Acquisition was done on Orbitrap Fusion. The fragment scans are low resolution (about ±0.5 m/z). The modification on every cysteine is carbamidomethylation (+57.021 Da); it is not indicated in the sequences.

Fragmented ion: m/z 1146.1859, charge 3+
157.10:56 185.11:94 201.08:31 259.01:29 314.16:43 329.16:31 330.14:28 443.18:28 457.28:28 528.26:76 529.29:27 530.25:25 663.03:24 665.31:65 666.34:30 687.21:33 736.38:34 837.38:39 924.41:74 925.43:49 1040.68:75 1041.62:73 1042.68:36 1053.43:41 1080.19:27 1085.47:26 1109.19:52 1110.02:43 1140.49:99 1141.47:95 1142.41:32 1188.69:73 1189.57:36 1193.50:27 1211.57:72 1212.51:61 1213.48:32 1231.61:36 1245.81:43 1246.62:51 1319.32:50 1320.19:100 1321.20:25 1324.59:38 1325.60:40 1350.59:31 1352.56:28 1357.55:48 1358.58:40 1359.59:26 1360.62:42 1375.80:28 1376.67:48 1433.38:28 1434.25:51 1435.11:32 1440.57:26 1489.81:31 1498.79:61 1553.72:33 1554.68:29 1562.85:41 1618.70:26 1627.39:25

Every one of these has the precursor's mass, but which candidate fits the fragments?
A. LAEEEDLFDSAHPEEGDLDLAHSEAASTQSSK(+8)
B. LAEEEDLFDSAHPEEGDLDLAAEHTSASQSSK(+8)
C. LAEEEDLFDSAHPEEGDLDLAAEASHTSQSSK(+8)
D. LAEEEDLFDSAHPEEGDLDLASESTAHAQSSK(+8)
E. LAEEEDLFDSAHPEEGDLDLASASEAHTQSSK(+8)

D
Matches among the b and y ions: 21 for A, 18 for B, 18 for C, 25 for D and 20 for E.

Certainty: firm, 99%
Fragment ions: 1140.49 y_11 | 185.11 b_2 | 528.26 y_5 | 1040.68 y_20 2+ | 924.41 y_9 | 1211.57 y_12 | 665.31 y_6 | 1212.51 y_12 isotope | 157.10 a_2 | 1109.19 y_21 2+ | 1319.32 y_25 2+ | 925.43 y_9 isotope | 1357.55 b_12 | 314.16 b_3 | 1245.81 y_24 2+ | 1053.43 y_10 | 1358.58 b_12 isotope | 837.38 y_8 | 1324.59 y_13 | 736.38 y_7 | 687.21 b_6 | 329.16 y_3 | 666.34 y_6 isotope | 1433.38 y_27 2+ | 1375.80 y_26 2+ | 457.28 y_4 | 443.18 b_4 | 529.29 y_5 isotope | 1193.50 y_12-H2O | 663.03 y_13 2+